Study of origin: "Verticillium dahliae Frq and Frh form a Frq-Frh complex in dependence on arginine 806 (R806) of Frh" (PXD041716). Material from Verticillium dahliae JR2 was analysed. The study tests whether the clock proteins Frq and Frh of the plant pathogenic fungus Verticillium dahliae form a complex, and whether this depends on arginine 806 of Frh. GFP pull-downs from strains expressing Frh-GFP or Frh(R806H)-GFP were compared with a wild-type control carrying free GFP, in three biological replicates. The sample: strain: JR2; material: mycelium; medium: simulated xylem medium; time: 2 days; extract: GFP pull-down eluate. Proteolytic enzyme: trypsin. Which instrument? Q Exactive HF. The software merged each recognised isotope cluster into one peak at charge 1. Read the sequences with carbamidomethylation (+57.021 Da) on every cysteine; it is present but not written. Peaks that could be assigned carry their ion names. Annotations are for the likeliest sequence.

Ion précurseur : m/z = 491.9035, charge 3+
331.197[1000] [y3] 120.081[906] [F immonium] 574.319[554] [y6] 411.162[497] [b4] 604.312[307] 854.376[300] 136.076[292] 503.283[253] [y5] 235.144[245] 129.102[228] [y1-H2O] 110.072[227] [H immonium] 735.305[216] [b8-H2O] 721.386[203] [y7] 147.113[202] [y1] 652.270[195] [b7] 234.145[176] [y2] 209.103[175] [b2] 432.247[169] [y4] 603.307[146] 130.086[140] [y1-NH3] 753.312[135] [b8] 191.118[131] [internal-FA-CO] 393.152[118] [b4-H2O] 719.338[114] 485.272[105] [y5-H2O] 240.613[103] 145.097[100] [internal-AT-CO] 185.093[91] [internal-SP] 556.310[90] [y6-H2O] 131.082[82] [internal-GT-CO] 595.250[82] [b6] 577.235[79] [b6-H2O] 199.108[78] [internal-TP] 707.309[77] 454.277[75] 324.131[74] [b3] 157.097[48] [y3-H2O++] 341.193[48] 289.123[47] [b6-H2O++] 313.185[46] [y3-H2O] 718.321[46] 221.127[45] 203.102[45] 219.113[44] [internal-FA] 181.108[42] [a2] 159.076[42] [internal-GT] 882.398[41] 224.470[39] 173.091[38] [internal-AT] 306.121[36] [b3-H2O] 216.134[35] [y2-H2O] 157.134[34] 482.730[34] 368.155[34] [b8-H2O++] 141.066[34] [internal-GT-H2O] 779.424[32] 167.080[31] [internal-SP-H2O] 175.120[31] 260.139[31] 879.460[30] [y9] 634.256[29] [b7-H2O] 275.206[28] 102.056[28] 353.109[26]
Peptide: HADSPSGTFAATPSK - 99%
Modified residues: none
Precursor error: -0.6 ppm
Share of listed intensity explained: 76%
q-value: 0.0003
Source protein: Ornithine aminotransferase (BJF96_g1823, A0A2J8F4Y4)
Stretches of unproven order: H1-A2, P5-S6